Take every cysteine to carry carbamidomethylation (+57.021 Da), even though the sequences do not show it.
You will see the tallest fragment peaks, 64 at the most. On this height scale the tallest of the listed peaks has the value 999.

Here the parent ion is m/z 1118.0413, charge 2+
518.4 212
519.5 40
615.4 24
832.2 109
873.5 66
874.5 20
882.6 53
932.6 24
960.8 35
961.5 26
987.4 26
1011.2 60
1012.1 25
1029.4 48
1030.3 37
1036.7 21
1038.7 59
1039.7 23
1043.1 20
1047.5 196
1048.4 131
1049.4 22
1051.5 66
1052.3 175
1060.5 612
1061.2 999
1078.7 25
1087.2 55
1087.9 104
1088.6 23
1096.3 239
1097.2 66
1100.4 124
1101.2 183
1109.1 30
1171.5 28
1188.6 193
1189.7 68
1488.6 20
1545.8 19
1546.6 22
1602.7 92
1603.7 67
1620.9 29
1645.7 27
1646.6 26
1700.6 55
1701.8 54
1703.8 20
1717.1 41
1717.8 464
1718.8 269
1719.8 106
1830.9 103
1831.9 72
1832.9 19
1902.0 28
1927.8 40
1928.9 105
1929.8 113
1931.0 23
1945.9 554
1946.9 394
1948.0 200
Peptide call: DVTGVTPNTFRPPYGDIDDR
Estimated probability: 99%
Modified residues: none
Molecular formula: C97H147N27O34
Calculated monoisotopic mass: 2234.0604 Da
Mass error: +3.4 ppm
Cleavages seen: 10 of 19
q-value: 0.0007
Protein's organism: Serendipita vermifera
Identified fragments: y4 = 518.4 | y4 isotope = 519.5 | y5-H2O = 615.4 | y14 2+ = 832.2 | y15-H2O 2+ = 873.5 | y15 2+ = 882.6 | y18 2+ = 1011.2 | y9-H2O = 1029.4 | y9-H2O isotope = 1030.3 | y9 = 1047.5 | y9 isotope = 1048.4 | y19-H2O 2+ = 1051.5 | y19 2+ = 1060.5 | prec-H2O 2+ = 1109.1 | b11-NH3 = 1171.5 | b11 = 1188.6 | b11 isotope = 1189.7 | b14 = 1545.8 | b14 isotope = 1546.6 | b15 = 1602.7 | b15 isotope = 1603.7 | b16 = 1717.8 | b16 isotope = 1718.8 | b17 = 1830.9 | b17 isotope = 1831.9 | y17-H2O = 1902.0 | b18-H2O = 1927.8 | b18-NH3 = 1928.9 | b18-NH3 isotope = 1929.8 | b18 = 1945.9 | b18 isotope = 1946.9

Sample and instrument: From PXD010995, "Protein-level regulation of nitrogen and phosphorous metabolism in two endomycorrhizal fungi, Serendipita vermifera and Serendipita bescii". The biological material was derived from Serendipita vermifera MAFF 305830. Conditions of this sample: method: 2D LC-MS/MS, LTQ Orbitrap. Proteins were proteolysed with trypsin. Fragment tolerance: 0.5 m/z.